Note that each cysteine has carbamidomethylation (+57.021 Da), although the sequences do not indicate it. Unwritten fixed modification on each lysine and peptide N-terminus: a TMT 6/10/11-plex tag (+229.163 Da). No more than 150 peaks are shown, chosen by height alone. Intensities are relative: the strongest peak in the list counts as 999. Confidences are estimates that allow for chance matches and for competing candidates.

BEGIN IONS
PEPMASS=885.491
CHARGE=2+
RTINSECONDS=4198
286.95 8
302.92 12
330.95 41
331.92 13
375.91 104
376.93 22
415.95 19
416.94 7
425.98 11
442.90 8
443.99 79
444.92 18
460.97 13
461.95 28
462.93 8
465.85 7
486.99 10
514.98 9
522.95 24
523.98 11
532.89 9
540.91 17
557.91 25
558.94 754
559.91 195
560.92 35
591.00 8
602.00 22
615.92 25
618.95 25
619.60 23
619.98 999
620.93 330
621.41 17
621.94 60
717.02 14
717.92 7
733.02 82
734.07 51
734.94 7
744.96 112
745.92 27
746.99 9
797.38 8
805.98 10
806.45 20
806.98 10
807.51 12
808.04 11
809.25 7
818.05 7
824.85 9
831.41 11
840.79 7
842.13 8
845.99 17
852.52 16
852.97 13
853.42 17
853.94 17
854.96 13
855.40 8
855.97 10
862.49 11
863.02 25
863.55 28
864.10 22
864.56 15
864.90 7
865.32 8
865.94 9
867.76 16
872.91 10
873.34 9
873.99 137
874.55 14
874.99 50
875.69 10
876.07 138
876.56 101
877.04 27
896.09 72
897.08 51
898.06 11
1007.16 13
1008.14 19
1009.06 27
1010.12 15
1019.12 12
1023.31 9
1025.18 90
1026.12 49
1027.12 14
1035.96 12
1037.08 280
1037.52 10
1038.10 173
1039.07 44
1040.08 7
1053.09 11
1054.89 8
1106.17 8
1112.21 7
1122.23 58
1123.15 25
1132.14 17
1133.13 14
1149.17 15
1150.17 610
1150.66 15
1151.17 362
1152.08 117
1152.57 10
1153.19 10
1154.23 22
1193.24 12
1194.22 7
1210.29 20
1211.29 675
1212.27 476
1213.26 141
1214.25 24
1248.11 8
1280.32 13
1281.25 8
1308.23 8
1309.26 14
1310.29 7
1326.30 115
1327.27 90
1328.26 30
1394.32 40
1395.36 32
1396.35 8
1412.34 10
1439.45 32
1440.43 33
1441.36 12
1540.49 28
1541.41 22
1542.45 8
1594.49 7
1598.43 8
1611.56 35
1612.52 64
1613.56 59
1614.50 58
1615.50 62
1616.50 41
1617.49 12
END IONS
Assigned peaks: 375.91 (y1), 522.95 (y2), 619.98 (y3), 733.02 (y4), 896.09 (y5), 1025.18 (y6), 1154.23 (y7), 1211.29 (y8), 1326.30 (y9), 1439.45 (y10), 330.95 (b1), 443.99 (b2), 558.94 (b3), 615.92 (b4), 744.96 (b5), 873.99 (b6), 1037.08 (b7), 1150.17 (b8), 1394.32 (b10), 602.00 (y3-H2O), 1122.23 (a8), 876.07 (prec-H2O(2+)), 376.93 (y1 isotope), 444.92 (b2 isotope), 523.98 (y2 isotope), 559.91 (b3 isotope), 620.93 (y3 isotope), 745.92 (b5 isotope), 897.08 (y5 isotope), 1026.12 (y6 isotope), 1212.27 (y8 isotope), 1327.27 (y9 isotope), 1395.36 (b10 isotope), 1440.43 (y10 isotope)
Best candidate: TIDGEEYIPFK - almost certain
Mods: only the fixed ones
Monoisotopic mass: 1768.9653 Da
Bonds covered: 10 of 10
Source protein: Glutathione peroxidase 3 (GPX3, P22352)
Taxon: Homo sapiens
Observed mass: 1768.967 Da
Residues the ladder does not order: none

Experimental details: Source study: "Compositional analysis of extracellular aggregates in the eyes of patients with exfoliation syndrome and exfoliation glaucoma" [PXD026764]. Source species: Homo sapiens. Enzymatic digestion was performed using trypsin. The peptide ions were fragmented by CID; the mass spectrometer was Orbitrap Fusion. The fragment scans are low resolution (about ±0.5 m/z).